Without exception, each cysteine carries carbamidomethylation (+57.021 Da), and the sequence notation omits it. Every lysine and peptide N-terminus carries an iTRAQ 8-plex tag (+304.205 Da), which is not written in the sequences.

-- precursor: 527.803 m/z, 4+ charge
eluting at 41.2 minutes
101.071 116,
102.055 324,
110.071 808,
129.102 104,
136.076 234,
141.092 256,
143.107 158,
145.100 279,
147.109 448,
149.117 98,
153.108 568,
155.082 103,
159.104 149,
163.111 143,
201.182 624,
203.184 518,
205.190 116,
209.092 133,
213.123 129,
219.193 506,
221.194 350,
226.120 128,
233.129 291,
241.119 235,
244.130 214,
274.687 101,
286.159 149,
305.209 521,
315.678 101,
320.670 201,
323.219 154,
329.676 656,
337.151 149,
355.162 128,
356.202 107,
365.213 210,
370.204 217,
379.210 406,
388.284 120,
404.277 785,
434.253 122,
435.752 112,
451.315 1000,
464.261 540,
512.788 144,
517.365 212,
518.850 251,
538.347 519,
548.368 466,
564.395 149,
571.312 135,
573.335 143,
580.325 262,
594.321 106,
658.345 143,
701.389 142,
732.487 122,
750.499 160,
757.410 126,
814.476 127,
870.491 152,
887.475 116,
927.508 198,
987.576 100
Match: VLENVQHYQELK
Match confidence: fairly high, 90%
Other contenders: none found
Elemental formula: C81[13C]14H154N24[15N]2O27
From protein: Alpha-1,3/1,6-mannosyltransferase ALG2 (ALG2, A0A452ELU1)
Taxon: Capra hircus
Precursor neutral mass: 2107.183 Da
Peak assignments: immonium Q at 101.071 | immonium E at 102.055 | immonium H at 110.071 | immonium Y at 136.076 | cleaved tag at 305.209 | b(1) at 404.277 | y(1) at 451.315 | b(2) at 517.365 | y(2) at 564.395 | b(6) at 987.576

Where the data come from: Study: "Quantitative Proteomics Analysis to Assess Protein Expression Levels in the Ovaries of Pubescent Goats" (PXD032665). The analysed material came from Capra hircus. Experimental condition: strain: Anhui white goat; material: ovary; itraq mix: prepubertal and pubertal ovaries. The protein sample was treated with trypsin for digestion. Data acquired on Q Exactive HF.